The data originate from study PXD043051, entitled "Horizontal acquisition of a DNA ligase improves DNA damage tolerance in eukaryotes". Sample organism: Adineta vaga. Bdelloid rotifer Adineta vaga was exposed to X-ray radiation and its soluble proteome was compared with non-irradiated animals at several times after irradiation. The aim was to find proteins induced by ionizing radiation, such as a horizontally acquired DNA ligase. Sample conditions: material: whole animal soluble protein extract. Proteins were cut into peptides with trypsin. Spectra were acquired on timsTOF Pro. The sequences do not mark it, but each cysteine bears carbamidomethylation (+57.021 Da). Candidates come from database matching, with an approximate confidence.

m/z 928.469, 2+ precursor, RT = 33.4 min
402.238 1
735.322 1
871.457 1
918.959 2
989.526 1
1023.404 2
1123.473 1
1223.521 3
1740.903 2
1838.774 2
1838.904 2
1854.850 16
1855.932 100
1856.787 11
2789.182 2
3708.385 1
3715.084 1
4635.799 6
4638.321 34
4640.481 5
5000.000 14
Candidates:
1) DRYPPPLQSDNIQGQK, 0.60
Precursor neutral mass: 1854.923 Da
Fragment matches: 1740.90 y15; 1855.93 precursor